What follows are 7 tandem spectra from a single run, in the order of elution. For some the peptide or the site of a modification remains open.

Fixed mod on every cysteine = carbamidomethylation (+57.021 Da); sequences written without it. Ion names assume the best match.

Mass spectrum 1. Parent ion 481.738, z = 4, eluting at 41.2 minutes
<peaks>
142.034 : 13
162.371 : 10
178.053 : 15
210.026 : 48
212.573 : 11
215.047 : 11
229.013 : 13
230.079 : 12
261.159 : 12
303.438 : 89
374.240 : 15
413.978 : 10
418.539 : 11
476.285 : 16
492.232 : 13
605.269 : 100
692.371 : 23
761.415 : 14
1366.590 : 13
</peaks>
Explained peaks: y2 261.159, y3 374.240, y7 692.371, b9-NH3++ 492.232
Best candidate: RKDQQTGGESGSGGGFLNK as its M+1 isotope
Match confidence: 60%
Could also be: something unlisted (40%)
Observed mass: 1922.923 Da (M+1 peak)

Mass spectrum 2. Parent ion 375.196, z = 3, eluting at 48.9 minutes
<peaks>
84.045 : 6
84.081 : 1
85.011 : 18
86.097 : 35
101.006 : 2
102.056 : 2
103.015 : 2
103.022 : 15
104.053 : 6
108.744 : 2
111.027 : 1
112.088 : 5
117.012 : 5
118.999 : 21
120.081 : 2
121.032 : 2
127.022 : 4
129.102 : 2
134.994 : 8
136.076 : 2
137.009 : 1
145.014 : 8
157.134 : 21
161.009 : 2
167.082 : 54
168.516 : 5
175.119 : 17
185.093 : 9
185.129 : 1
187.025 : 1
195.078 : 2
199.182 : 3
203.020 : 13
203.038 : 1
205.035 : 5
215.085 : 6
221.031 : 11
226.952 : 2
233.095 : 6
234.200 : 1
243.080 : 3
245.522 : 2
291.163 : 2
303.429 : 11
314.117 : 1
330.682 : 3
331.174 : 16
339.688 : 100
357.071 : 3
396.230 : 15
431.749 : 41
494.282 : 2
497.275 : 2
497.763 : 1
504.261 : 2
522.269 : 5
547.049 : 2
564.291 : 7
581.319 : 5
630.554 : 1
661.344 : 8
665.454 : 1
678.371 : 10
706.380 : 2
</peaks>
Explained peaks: y1 175.119, y3 494.282, y4 581.319, y4++ 291.163, y5 678.371, y5++ 339.688, y6++ 396.230, y7++ 431.749, y8++ 497.275, y4-NH3 564.291, y5-NH3 661.344, y5-H2O++ 330.682, y5-NH3++ 331.174, b2-H2O 243.080, b3-H2O 314.117, a1 102.056, a2 233.095, int. AL-CO 157.134, int. PS-H2O 167.082, int. PS 185.093, int. AL 185.129, int. PSYR 504.261, imm. E-H2O 84.045, imm. L/I 86.097, imm. M 104.053, imm. R-NH3 112.088, imm. Y 136.076
Best candidate: EMALPSYRR as its M+1 isotope
Match confidence: 99%
Chemical formula: C48H79N15O14S
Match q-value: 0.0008
Observed mass: 1122.566 Da (M+1 peak)
Residues the ladder does not order: Y7-R8

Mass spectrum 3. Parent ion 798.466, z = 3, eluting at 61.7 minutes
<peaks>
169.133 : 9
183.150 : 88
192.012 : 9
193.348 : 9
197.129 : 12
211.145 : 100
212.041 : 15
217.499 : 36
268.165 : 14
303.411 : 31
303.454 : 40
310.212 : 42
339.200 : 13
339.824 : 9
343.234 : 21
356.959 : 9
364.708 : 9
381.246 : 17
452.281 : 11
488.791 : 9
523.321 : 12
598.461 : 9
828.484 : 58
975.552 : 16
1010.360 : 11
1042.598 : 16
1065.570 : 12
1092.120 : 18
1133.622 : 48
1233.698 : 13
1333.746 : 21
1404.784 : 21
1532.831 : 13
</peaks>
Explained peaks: y3 343.234, y8 828.484, y9 975.552, y11 1133.622, y13 1333.746, y14 1404.784, y22++ 1042.598, y23++ 1092.120, b2 211.145, b3 310.212, b4 381.246, b5 452.281, b6 523.321, a2 183.150, int. PV-CO 169.133, int. PV 197.129, int. APV 268.165, int. AAPV 339.200
Best candidate: PLVAAAPVAAKATVSAFPVTSTPVK
Match confidence: 90%
Chemical formula: C111H185N27O31
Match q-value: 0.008
Observed mass: 2392.376 Da
Residues the ladder does not order: P1-L2, P7-K11, T13-V14, S15-A16, P18-T22, P23-K25

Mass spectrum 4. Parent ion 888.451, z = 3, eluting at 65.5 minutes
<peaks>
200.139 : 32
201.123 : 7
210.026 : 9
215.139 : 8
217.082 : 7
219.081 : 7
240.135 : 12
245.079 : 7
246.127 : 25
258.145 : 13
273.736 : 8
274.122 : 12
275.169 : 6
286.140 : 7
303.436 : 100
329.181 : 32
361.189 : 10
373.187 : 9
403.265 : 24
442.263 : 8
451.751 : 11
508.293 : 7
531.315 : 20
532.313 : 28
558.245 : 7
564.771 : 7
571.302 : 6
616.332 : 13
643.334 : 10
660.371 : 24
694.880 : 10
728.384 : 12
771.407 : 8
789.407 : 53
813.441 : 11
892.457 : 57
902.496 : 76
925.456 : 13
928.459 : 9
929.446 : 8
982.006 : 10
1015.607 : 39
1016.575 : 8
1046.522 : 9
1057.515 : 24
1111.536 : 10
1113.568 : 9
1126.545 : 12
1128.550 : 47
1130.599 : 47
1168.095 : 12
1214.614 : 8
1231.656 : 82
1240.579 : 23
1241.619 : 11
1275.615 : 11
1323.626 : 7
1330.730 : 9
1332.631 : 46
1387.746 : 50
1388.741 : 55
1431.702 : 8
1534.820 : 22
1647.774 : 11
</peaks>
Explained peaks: y2 275.169, y3 403.265, y4 532.313, y5 660.371, y6 789.407, y7 902.496, y7++ 451.751, y8++ 508.293, y9 1130.599, y10 1231.656, y10++ 616.332, y11 1330.730, y12 1387.746, y13 1534.820, y16++ 925.456, y17++ 982.006, y18++ 1046.522, b2 200.139, b3 329.181, b4 442.263, b5 571.302, b7 813.441, b8 928.459, b9 1057.515, b10 1128.550, b10++ 564.771, b11 1275.615, b12 1332.631, b13 1431.702, b15 1647.774, y2-NH3 258.145, y5-NH3 643.334, y6-H2O 771.407, y9-NH3 1113.568, y10-NH3 1214.614, b10-NH3 1111.536, int. VT 201.123, int. TD 217.082, int. DE 245.079, y12 iso1 1388.741
Best candidate: AKELEELDEAFGVTDIIEQEKQK as its M+1 isotope
Match confidence: 99%
Chemical formula: C116H188N28O43
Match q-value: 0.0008
Observed mass: 2662.331 Da (M+1 peak)
Residues the ladder does not order: A1-K2, Q22-K23

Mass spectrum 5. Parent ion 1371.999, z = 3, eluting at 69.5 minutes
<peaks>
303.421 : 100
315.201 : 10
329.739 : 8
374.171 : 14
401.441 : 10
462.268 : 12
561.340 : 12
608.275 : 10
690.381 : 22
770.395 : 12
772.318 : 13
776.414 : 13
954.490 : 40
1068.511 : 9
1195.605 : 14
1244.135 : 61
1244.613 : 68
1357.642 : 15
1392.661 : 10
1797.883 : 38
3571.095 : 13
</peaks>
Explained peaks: y3 315.201, y7 770.395, y9 954.490, y13 1357.642, y17 1797.883, y23++ 1195.605, y24++ 1244.135, b8-NH3 772.318, int. PEF 374.171, int. PPPAV 462.268, int. PPPAVV 561.340, int. PEFAY 608.275
Best candidate: SNDGNTSIPEFAYVMPPPAVVEPTLESQSTPSPTEQPAK as its M+1 isotope
Match confidence: 45%
Could also be: SN[Deamidated]DGNTSIPEFAYVMPPPAVVEPTLESQSTPSPTEQPAK (5%); SNDGN[Deamidated]TSIPEFAYVMPPPAVVEPTLESQSTPSPTEQPAK (5%); something unlisted (45%)
The extra dalton could be deamidation or an isotope peak.
Observed mass: 4112.975 Da (M+1 peak)

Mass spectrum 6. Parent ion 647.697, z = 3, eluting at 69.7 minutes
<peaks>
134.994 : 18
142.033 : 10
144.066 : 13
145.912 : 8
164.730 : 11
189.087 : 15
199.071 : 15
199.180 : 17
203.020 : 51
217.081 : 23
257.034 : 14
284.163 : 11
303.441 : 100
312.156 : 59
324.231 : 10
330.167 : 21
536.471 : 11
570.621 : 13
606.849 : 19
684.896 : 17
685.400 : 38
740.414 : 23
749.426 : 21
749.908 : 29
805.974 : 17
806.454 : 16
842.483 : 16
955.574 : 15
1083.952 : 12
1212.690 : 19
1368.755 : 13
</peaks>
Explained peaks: y7 842.483, y8 955.574, y11 1212.690, y11++ 606.849, y13++ 684.896, y14++ 749.426, y15++ 805.974, b2 217.081, b3 330.167, y14-H2O++ 740.414, b2-H2O 199.071, b3-H2O 312.156, a2 189.087, y13++ iso1 685.400
Best candidate: DTLLEGVSGILEHSLTKK as its M+1 isotope
Match confidence: 90%
Chemical formula: C85H146N22O29
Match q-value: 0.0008
Observed mass: 1940.069 Da (M+1 peak)
Residues the ladder does not order: D1-T2, G6-V7, S8-I10, E12-K18

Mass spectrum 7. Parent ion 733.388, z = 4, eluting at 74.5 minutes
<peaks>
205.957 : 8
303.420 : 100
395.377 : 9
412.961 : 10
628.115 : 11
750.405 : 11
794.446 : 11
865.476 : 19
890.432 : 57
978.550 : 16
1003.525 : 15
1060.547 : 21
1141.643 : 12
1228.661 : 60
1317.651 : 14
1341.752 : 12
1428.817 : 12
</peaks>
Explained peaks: y7 794.446, y8 865.476, y9 978.550, y10 1141.643, y11 1228.661, y12 1341.752, y14++ 750.405, b8 890.432, b9 1003.525, b10 1060.547, b13 1317.651
Best candidate: AGDLYRVDIGAADLASISYLAFEAATKK as its M+1 isotope
Match confidence: 90%
Chemical formula: C132H209N33O42
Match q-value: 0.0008
Observed mass: 2929.523 Da (M+1 peak)
Residues the ladder does not order: A1-D8, A11-D13, A15-S16, F22-K28

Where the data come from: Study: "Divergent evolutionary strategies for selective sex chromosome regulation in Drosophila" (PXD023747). Sample: Drosophila virilis. The study asks how the dosage compensation complex selects X-chromosome binding sites in Drosophila virilis compared with D. melanogaster. FLAG-tagged virilis MSL2 was affinity-purified and its interacting proteins identified by label-free mass spectrometry against FLAG-only control pull-downs, with 4 biological replicates each. Experimental condition: treatment: FLAG pull-down of MSL2vir-FLAG; extract: anti-FLAG affinity purification, on-bead tryptic digest. Digestion was done with trypsin. The fragmentation method was HCD, and the measurements were made on Q Exactive HF.